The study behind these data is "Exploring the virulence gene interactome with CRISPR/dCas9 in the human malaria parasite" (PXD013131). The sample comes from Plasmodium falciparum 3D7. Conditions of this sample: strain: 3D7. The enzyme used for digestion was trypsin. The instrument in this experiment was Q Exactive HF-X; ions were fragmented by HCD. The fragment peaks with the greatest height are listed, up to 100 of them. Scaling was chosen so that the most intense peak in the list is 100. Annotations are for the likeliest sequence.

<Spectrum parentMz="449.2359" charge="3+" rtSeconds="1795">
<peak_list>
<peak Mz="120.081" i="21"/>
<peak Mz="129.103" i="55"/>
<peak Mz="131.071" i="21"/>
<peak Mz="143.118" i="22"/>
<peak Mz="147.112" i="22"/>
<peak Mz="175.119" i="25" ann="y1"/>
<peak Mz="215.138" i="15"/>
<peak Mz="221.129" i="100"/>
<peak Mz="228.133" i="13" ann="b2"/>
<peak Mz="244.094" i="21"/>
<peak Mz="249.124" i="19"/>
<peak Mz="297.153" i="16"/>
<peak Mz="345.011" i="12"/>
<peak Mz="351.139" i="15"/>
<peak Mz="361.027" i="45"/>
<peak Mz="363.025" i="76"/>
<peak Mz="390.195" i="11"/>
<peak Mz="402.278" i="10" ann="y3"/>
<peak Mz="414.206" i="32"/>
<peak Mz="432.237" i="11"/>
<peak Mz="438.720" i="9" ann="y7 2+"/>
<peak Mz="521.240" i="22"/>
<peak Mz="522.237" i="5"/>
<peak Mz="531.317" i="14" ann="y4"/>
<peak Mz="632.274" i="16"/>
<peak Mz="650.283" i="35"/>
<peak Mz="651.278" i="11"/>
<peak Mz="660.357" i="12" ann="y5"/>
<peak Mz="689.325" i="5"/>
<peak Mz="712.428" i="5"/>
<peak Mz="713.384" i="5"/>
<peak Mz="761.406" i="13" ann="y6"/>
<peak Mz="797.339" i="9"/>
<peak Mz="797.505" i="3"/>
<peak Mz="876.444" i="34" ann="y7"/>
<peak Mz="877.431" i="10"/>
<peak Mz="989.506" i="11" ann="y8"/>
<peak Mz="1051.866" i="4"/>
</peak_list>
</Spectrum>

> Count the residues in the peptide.
A total of 11 residues.

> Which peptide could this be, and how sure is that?
LNEIDTEEVKR (prob. 99%)

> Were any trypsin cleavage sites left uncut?
It contains 1, located after K10.